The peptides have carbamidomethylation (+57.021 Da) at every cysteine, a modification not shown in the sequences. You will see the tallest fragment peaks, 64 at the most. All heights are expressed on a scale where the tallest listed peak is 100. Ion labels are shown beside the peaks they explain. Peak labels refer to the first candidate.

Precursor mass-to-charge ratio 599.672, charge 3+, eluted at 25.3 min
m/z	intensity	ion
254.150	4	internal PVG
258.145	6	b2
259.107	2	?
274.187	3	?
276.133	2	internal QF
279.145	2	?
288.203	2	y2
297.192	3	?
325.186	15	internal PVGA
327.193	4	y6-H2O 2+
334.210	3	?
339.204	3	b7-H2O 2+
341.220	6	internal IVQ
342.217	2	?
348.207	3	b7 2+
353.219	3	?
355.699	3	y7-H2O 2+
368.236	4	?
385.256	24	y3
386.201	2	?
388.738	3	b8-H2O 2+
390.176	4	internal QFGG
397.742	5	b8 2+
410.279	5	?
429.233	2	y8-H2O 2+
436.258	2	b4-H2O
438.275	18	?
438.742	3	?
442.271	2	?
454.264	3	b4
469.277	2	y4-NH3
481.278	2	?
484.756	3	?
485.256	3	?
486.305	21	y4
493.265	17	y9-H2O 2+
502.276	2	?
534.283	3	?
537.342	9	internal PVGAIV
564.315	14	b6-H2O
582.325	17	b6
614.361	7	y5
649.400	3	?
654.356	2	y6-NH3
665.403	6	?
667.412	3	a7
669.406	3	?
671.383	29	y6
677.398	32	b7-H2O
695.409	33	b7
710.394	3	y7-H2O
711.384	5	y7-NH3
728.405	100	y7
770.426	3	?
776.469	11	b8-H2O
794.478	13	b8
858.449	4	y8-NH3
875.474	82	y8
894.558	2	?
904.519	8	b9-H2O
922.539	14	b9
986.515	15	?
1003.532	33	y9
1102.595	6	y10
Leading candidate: EKPVGAIVQFGGQTPLR (very high, 99%)
Modifications: none | Elemental formula: C81H133N23O23 | Explained intensity: 85% | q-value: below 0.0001 | From protein: Carbamoyl phosphate synthase large chain (carB, Q1D6Y8) | Species: Myxococcus xanthus | Measured neutral mass: 1795.994 Da

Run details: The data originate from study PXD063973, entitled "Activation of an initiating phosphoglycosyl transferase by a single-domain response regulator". Taxonomy: Myxococcus xanthus DK 1622. The sample was digested using trypsin. How were the spectra acquired? On Orbitrap Exploris 480, using HCD.